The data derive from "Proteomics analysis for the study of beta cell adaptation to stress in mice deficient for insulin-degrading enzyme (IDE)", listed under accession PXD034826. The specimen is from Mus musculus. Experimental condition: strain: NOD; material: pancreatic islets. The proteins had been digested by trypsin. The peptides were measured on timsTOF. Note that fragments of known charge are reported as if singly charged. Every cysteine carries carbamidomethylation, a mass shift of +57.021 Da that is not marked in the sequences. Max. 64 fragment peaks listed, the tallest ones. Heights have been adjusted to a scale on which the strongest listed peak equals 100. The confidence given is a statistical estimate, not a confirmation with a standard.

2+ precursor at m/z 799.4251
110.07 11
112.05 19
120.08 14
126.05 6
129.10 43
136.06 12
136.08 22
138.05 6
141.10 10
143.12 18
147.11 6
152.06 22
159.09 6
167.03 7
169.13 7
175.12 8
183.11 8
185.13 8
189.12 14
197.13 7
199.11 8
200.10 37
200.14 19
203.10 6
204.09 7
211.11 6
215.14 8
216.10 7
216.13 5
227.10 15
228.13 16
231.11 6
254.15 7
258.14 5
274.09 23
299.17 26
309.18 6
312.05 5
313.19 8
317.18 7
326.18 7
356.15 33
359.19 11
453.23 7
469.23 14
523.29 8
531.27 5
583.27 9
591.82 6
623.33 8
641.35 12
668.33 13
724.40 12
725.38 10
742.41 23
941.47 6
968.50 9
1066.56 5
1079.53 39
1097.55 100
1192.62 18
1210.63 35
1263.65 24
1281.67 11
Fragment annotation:
mz,ion
189.12,y2
317.18,y3
216.10,b2
742.41,b7
968.50,b9
1097.55,b10
1210.63,b11
1281.67,b12
299.17,y3-H2O
326.18,b3-H2O
523.29,b5-NH3
724.40,b7-H2O
725.38,b7-NH3
1079.53,b10-H2O
1192.62,b11-H2O
1263.65,b12-H2O
313.19,int(SKP)
356.15,int(PEE)
469.23,int(PEEI)
668.33,int(PEEIAQ)
Top candidate: QSKPVTTPEEIAQVA
Conf.: 0.99
Next best: none
Elemental formula: C69H116N18O25; Monoisotopic mass: 1596.8359 Da; Mass error: -0.2 ppm; Matched intensity: 46%; Cleavages seen: 7 of 14; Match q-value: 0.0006; Protein's organism: Mus musculus; Cleavage: one end was not made by the enzyme; Residues the ladder does not order: Q1-S2, K3-T7, P8-E9, V14-A15